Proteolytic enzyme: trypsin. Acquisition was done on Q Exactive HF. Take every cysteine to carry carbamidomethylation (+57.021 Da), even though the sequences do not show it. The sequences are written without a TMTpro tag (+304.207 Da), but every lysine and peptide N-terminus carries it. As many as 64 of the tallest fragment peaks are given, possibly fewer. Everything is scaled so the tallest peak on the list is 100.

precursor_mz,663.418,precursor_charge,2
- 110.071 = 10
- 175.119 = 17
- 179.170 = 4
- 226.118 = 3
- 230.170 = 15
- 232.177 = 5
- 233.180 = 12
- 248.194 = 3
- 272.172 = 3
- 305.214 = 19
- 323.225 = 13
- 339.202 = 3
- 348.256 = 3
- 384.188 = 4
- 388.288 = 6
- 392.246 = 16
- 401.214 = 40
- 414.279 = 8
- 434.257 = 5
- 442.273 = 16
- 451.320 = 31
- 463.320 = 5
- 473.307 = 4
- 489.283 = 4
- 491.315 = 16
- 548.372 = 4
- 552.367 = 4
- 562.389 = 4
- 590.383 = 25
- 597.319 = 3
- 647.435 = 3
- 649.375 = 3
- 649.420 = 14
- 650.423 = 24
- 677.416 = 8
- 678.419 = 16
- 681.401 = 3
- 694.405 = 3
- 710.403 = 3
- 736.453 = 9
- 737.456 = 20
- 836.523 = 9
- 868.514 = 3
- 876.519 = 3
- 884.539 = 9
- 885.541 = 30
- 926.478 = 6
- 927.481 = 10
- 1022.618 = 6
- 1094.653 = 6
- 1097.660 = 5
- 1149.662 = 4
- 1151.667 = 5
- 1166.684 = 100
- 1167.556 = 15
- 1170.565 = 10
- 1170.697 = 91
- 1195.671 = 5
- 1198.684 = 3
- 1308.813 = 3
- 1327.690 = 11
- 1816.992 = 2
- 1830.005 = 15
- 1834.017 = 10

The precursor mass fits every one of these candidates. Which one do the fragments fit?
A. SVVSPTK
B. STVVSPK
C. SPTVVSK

Answer: A, SVVSPTK.

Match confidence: confident, 99%
Peak annotations:
m/z 305.214: intact tag
m/z 392.246: b1
m/z 451.320: y1
m/z 463.320: a2
m/z 473.307: b2-H2O
m/z 491.315: b2
m/z 552.367: y2
m/z 562.389: a3
m/z 590.383: b3
m/z 649.420: y3
m/z 677.416: b4
m/z 736.453: y4